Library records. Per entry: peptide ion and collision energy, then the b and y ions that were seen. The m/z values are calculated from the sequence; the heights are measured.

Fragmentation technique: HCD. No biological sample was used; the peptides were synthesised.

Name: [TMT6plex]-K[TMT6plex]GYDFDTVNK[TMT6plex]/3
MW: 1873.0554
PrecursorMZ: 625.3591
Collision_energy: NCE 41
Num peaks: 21
294.218 6 b1(2+)
322.728 13 b2(2+)
376.276 38 y1
404.260 11 b3(2+)
461.774 100 b4(2+)
490.319 58 y2
535.308 6 b5(2+)
587.428 10 b1
589.387 19 y3
592.821 85 b6(2+)
643.345 14 b7(2+)
644.450 4 b2
690.435 30 y4
692.879 3 b8(2+)
805.462 8 y5
807.513 3 b3
922.540 15 b4
952.530 10 y6
1067.557 4 y7
1184.635 17 b6
1287.642 5 y9

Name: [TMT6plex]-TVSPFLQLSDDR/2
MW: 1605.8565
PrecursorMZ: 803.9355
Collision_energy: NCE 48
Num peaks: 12
175.119 100 y1
290.146 83 y2
331.218 80 b1
405.173 4 y3
430.286 29 b2
492.205 3 y4
517.318 37 b3
605.289 3 y5
614.371 2 b4
761.440 17 b5
874.524 3 b6
1090.553 2 y9

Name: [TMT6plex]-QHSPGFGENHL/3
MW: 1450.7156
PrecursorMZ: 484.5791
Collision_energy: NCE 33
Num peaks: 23
120.081 9 F immonium
132.102 7 y1
248.147 100 b2(2+)
269.161 37 y2
291.664 89 b3(2+)
340.190 12 b4(2+)
358.229 64 b1
368.701 24 b5(2+)
383.204 18 y3
435.709 79 y8(2+)
442.235 3 b6(2+)
470.746 8 b7(2+)
495.288 92 b2
512.246 6 y4
535.267 16 b8(2+)
569.268 39 y5
582.320 96 b3
592.288 22 b9(2+)
716.336 26 y6
736.394 3 b5
773.358 55 y7
870.410 56 y8
957.442 3 y9

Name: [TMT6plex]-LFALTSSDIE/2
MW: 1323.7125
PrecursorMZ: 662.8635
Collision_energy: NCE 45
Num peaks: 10
148.060 12 y1
261.145 6 y2
343.254 37 b1
490.323 48 b2
561.360 100 b3
674.444 41 b4
775.492 10 b5
862.524 2 b6
949.556 1 b7
1064.583 6 b8

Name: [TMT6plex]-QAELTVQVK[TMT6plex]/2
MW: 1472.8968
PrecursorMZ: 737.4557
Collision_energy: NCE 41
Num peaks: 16
358.229 83 b1
376.276 56 y1
429.266 46 b2
475.344 32 y2
558.308 100 b3
603.403 30 y3
671.393 50 b4
702.471 15 y4
772.440 53 b5
803.519 15 y5
871.509 18 b6
916.603 7 y6
999.567 17 b7
1045.646 3 y7
1098.636 3 b8
1116.683 6 y8

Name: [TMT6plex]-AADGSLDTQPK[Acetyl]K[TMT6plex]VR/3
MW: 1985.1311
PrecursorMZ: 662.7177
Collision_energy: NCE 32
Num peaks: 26
175.119 14 y1
274.187 2 y2
301.207 10 b1
316.226 1 y3(2+)
372.244 8 b2
449.805 21 y5(2+)
487.271 32 b3
513.835 5 y6(2+)
544.293 3 b4
564.359 100 y7(2+)
621.872 4 y8(2+)
631.325 15 b5
631.445 1 y3
678.414 2 y9(2+)
744.409 8 b6
750.441 41 y11(2+)
807.954 7 y12(2+)
843.473 10 y13(2+)
856.983 4 b12(2+)
859.436 45 b7
898.604 24 y5
906.517 10 b13(2+)
960.484 5 b8
1026.662 2 y6
1088.542 4 b9
1242.737 2 y8

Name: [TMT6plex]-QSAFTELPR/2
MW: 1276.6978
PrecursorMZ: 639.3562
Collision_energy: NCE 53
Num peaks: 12
175.119 100 y1
272.172 57 y2
358.229 81 b1
385.256 20 y3
445.261 85 b2
514.298 4 y4
516.298 95 b3
615.346 3 y5
663.366 35 b4
764.414 10 b5
833.452 1 y7
893.457 3 b6